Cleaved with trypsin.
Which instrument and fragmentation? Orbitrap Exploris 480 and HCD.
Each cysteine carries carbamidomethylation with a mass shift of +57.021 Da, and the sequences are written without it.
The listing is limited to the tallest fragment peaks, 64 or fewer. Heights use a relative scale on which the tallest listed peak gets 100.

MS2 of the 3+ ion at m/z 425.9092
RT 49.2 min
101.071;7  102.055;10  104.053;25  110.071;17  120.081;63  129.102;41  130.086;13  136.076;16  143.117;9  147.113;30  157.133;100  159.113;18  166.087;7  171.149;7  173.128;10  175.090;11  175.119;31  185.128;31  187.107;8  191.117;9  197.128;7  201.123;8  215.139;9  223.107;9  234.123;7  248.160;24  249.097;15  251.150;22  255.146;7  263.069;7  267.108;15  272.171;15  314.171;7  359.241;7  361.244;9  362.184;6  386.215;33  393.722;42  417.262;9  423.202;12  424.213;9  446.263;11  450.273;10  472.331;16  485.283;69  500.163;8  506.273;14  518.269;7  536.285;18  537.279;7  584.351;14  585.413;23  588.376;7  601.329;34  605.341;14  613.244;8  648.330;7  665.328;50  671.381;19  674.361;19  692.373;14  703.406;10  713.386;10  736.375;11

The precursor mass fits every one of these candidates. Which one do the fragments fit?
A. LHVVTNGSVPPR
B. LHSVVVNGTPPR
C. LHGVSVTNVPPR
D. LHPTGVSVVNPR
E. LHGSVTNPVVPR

D, i.e. LHPTGVSVVNPR. A count of matched b and y ions gives 3 for A, 3 for B, 3 for C, 10 for D and 3 for E.

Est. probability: 0.99
Fragment ions:
110.071: H immonium
175.119: y1
251.150: b2
255.146: y2-NH3
272.171: y2
386.215: y3
485.283: y4
506.273: b5
584.351: y5
605.341: b6
671.381: y6
674.361: b7-H2O
692.373: b7